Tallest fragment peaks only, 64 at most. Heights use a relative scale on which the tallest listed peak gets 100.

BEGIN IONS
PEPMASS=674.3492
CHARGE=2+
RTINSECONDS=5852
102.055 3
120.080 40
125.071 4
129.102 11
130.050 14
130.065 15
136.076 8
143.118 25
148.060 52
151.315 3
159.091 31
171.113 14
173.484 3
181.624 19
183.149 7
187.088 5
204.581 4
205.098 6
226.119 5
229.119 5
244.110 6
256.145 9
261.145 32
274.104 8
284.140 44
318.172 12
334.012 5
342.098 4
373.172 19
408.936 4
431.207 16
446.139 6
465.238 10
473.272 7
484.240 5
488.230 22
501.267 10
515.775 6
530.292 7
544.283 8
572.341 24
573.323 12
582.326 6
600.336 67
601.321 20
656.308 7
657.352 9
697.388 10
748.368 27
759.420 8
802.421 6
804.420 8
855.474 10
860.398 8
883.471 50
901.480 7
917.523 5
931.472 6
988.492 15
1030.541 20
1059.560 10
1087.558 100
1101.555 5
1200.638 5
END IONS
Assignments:
  148.06 y1+
  261.15 y2+
  318.17 y3+
  465.24 y4+
  748.37 y6+
  501.27 b5+
  600.34 b6+
  697.39 b7+
  883.47 b8+
  1030.54 b9+
  515.78 b9++
  1087.56 b10+
  544.28 b10++
  1200.64 b11+
  130.05 y1-H2O+
  484.24 b5-NH3+
  582.33 b6-H2O+
  473.27 a5+
  572.34 a6+
  855.47 a8+
  1059.56 a10+
  143.12 internal-GI-CO
  171.11 internal-GI
  205.10 internal-FG
  229.12 internal-EV
  256.15 internal-PW-CO
  274.10 internal-SGE
  284.14 internal-PW
  373.17 internal-VSGE
  431.21 internal-PWF
  488.23 internal-PWFG
  102.06 immonium E
  120.08 immonium F
  159.09 immonium W
Best candidate: KVSGEVPWFGIE
P(correct): 0.99
Formula: C64H94N14O18 | Calculated monoisotopic mass: 1346.6871 Da | Cleavages seen: 7 of 11 | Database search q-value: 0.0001 | Neutral mass: 1346.684 Da

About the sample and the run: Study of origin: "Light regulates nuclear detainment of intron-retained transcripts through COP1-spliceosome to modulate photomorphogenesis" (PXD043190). The sample was obtained from Arabidopsis thaliana. Experimental condition: genotype: DCS1 overexpression (YFP tag); treatment: immunoprecipitation bait DCS1 (YFP tag). Protein digestion was performed with trypsin. MS2 spectra: HCD, acquired on Orbitrap Fusion.